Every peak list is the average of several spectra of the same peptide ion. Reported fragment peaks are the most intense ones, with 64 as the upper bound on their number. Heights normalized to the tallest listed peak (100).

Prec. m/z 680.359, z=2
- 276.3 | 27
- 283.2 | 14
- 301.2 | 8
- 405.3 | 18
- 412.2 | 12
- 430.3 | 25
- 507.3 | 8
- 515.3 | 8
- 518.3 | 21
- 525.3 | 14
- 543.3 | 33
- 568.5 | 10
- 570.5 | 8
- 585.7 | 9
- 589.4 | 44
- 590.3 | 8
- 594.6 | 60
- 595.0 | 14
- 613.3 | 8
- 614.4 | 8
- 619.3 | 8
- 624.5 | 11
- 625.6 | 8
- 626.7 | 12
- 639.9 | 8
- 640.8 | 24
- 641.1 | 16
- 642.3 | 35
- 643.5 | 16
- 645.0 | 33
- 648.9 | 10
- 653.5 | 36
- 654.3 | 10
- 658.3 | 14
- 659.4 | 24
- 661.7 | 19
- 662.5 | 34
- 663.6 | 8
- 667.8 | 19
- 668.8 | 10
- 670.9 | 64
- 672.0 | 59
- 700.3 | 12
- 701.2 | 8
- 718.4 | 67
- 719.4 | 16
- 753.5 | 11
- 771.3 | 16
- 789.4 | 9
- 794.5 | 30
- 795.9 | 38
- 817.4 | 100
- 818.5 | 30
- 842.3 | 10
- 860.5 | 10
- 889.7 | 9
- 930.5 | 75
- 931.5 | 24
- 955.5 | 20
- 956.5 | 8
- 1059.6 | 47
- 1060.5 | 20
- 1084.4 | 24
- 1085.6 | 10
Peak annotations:
817.4,y7
930.5,y8
718.4,y6
670.9,precursor-H2O 2+
594.6,y10 2+
1059.6,y9
589.4,y5
642.3,b6
543.3,b5
818.5,y7 isotope
276.3,y2
430.3,b4
931.5,y8 isotope
518.3,y4
1060.5,y9 isotope
955.5,b9
405.3,y3
719.4,y6 isotope
771.3,b7
525.3,b5-H2O
283.2,b3-H2O
412.2,b4-H2O
842.3,b8
956.5,b9 isotope
590.3,y5 isotope
515.3,a5
301.2,b3
Sequences that fit: {"GDKEIVEALETR": 0.99}
PTMs: none
Formula: C57H98N16O22
Calculated monoisotopic mass: 1358.7042 Da
Bond coverage: 9 of 11
Source protein: Vigilin 1 (vgl1, O59810)
Organism: Schizosaccharomyces pombe
Order not fixed by the main ion series: G1-D2, T11-R12

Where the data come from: Species: Schizosaccharomyces pombe. Tandem mass spectra were obtained by CID. Fragment masses are of low resolution, good to about 0.5 m/z.